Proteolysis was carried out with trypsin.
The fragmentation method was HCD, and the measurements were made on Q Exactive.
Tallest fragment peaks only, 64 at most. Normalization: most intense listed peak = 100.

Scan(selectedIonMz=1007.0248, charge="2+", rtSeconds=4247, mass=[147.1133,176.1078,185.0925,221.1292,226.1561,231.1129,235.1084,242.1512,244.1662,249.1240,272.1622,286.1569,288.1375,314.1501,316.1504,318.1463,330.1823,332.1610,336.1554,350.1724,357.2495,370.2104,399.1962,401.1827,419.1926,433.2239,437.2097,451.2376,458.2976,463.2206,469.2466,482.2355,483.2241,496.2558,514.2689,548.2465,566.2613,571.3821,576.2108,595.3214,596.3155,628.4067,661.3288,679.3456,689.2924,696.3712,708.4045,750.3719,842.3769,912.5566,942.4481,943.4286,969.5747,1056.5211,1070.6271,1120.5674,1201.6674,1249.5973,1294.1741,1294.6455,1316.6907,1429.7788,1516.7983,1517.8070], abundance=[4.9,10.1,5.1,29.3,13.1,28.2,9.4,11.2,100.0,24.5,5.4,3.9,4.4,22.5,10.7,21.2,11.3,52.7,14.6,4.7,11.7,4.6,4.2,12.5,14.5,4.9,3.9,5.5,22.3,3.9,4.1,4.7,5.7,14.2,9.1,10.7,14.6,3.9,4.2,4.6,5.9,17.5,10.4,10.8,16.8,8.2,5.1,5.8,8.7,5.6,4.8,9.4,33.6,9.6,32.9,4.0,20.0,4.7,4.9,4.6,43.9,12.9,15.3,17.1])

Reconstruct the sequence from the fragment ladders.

Precursor: m/z 1007.0248; charge: 2+; neutral mass: 2012.035 Da.

Stepping through the y ions from the C-terminus, beginning from water plus a proton (19.018):
y1 147.1133: +128.0955 = K
y2 244.1662: +97.0529 = P
y3 357.2495: +113.0833 = L/I
y4 458.2976: +101.0481 = T
y5 571.3821: +113.0845 = L/I
y6 628.4067: +57.0246 = G
y(n) 912.5566: +284.1499 = perhaps Q + R (order unknown)
y(n) 969.5747: +57.0181 = G
y(n) 1070.6271: +101.0524 = T
y(n) 1201.6674: +131.0403 = M
y(n) 1316.6907: +115.0233 = D
y(n) 1429.7788: +113.0881 = L/I
y(n) 1516.7983: +87.0195 = S
End of the y ladder to MH+: 496.24 = a gap that this step does not resolve

Stepping through the b ions from the N-terminus, beginning from a proton (1.007):
b2 249.1240: +248.1167 = perhaps F + T (order unknown)
b3 350.1724: +101.0484 = T
b(n) 943.4286: +593.2562 = a gap that this step does not resolve

Across the two ladders, b 350.1724 to the complement of y 1516.7983: 147.08 = F

Sequence with mass gaps: [248.1167]TFSLDMTG[284.1499]GLTLPK. Mass does not tell L from I, so L stands for either.

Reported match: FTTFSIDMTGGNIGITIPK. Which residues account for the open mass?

FT weighs 248.116, for the gap of 248.1167.
GNI weighs 284.148, for the gap of 284.1499.
The whole peptide comes to 2012.029 Da, against 2012.035 measured.

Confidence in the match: confident
Fragment ions: 147.11 = y1+; 221.13 = a2+; 226.16 = y2-H2O+; 231.11 = b2-H2O+; 235.11 = FS internal; 244.17 = y2+; 249.12 = b2+; 272.16 = GIT internal; 316.15 = SID internal; 318.15 = TFS-H2O internal; 332.16 = b3-H2O+; 336.16 = TFS internal; 350.17 = b3+; 357.25 = y3+; 458.30 = y4+; 463.22 = FSID internal; 566.26 = b5-H2O+; 571.38 = y5+; 628.41 = y6+; 679.35 = b6-H2O+; 912.56 = y9+; 943.43 = b8+; 969.57 = y10+; 1070.63 = y11+; 1201.67 = y12+; 1316.69 = y13+; 1429.78 = y14+; 1516.80 = y15+; 1517.81 = y15+ 13C